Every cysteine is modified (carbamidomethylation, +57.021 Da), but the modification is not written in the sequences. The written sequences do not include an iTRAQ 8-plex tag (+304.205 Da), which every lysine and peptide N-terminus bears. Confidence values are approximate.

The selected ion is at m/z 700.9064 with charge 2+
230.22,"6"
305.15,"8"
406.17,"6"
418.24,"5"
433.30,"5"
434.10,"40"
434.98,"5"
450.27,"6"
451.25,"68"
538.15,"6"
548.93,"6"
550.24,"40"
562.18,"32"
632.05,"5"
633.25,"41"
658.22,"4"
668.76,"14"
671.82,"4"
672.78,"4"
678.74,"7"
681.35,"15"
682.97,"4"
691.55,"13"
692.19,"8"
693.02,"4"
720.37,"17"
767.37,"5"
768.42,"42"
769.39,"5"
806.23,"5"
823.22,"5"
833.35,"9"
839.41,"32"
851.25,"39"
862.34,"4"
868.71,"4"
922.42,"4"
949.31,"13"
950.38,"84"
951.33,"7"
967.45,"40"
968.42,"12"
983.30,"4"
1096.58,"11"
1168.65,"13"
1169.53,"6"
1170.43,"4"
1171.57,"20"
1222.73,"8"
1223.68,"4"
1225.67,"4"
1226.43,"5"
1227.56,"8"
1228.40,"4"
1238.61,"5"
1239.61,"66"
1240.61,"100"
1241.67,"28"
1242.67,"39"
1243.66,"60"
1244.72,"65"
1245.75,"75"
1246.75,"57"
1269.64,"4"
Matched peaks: y1 +K (451.25); y2 +V (550.24); y3 +M (681.35); y4 +S (768.42); y5 +A (839.41); y6 +Q (967.45); b1 +E (434.10); b2 +Q (562.18); b3 +A (633.25); b4 +S (720.37); b5 +M (851.25); b6 +V (950.38); y1-H2O (433.30); b5-H2O (833.35); a1 (406.17); a6 (922.42); b1 13C (434.98); y4 13C (769.39); b6 13C (951.33); y6 13C (968.42)
Top hit: EQASMVK 99%
Theoretical neutral mass: 1399.7955 Da
Bonds covered: 6 of 6
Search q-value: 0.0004
Order taken from the database: none

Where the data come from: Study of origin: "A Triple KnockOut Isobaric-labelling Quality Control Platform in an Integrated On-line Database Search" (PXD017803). Species of origin: Saccharomyces cerevisiae. Protease for the digest: trypsin. Fragmentation type: CID. Fragment masses are of low resolution, good to about 0.5 m/z.